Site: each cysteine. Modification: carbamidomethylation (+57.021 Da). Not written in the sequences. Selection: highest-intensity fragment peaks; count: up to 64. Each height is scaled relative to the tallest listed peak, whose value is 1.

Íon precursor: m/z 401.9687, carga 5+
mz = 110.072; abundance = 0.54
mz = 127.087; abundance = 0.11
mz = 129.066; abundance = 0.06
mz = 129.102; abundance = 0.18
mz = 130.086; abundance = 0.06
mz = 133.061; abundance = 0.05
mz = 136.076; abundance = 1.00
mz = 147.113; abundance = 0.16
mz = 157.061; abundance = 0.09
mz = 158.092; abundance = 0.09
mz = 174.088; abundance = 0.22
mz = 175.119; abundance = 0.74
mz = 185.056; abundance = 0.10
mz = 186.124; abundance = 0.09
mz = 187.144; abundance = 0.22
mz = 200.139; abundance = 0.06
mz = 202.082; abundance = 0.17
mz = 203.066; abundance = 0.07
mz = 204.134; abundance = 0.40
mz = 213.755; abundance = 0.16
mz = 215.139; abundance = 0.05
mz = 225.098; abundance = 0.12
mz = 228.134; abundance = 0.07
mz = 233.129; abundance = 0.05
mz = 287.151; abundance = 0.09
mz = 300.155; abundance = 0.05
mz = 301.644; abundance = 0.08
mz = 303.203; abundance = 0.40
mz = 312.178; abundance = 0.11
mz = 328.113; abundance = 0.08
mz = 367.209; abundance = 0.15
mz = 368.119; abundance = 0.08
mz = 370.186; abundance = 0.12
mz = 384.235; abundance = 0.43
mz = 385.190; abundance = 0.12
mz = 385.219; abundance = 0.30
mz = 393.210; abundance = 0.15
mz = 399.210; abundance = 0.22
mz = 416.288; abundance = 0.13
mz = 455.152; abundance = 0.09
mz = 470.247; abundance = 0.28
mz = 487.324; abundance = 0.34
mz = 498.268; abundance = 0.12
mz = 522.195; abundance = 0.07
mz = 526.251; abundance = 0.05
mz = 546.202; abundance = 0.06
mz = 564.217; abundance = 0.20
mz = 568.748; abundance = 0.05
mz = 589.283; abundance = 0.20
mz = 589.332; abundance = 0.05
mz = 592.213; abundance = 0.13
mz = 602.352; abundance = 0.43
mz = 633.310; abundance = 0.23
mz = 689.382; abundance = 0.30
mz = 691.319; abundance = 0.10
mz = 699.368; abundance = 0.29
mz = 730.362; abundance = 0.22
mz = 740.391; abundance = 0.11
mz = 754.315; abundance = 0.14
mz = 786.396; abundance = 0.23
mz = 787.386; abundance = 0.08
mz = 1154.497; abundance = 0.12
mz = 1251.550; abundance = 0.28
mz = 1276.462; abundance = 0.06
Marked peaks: 175.119 (y1), 312.178 (y2), 399.210 (y3), 470.247 (y4), 633.310 (y5), 730.362 (y6), 787.386 (y7), 1154.497 (y10), 1251.550 (y11), 368.119 (b3), 455.152 (b4), 592.213 (b5), 1276.462 (b11), 158.092 (y1-NH3), 385.190 (y7-H2O(2+)), 568.748 (y10-H2O(2+)), 203.066 (a2), 564.217 (a5), 328.113 (internal PDD), 522.195 (internal PDDHG), 110.072 (imm H), 136.076 (imm Y)
Interpretation: DDHSHYPDDHGPYASHR (confidence 0.99)
Modifications: none
Formula: C85H112N28O30
Monoisotopic mass: 2004.8099 Da
Precursor mass error: -1.4 ppm
Bonds covered: 12 of 16
Order taken from the database: D1-H3, D8-H10

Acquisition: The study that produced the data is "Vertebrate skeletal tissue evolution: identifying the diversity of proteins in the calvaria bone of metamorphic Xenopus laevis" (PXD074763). The specimen is from Xenopus laevis. Recorded for this sample: material: calvaria bone (frontoparietal); time: stage NF60 (metamorphic tadpole). Enzyme: trypsin. Acquisition instrument: Q Exactive HF-X. Fragment m/z values are singly charged equivalents where a charge could be assigned, and as recorded otherwise.